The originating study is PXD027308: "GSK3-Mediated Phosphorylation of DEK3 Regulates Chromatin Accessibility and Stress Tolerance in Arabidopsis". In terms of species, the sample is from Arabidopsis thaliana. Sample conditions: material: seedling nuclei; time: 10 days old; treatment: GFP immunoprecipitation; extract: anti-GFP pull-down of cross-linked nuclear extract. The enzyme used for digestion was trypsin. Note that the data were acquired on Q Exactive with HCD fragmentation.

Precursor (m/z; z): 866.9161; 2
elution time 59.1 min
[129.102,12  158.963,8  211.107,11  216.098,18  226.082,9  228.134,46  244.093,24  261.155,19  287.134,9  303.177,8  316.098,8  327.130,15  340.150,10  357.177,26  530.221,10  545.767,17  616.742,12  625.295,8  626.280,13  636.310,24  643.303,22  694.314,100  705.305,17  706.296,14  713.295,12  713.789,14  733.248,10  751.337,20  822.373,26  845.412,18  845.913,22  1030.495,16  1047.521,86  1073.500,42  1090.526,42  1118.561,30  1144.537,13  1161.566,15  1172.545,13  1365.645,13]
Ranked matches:
* LNESQAPK[Carbamyl]ADNNFNK | 0.90
Modified residues: carbamylation on K8
Chemical formula: C72H113N23O27
Precursor mass error: +0.0 ppm
Bond coverage: 8 of 14
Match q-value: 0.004
Protein match: Immunoglobulin G-binding protein A (spa, P38507)
Residues: 146-160
Protein's organism: Staphylococcus aureus
Precursor neutral mass: 1731.818 Da
Matched peaks:
y2 +NK: 261.16
y5 +NNF: 636.31
y6 +D: 751.34
y7 +A: 822.37
y9 +PK[Carbamyl]: 1090.53
y9^2: 545.77
y10 +A: 1161.57
b2 +LN: 228.13
b3 +E: 357.18
b6 +SQA: 643.30
y1-H2O: 129.10
y9-NH3: 1073.50
y10-NH3: 1144.54
b2-NH3: 211.11
b3-NH3: 340.15
b6-H2O: 625.30
b6-NH3: 626.28
SQ internal: 216.10
NE-H2O internal: 226.08
NE internal: 244.09
SQA internal: 287.13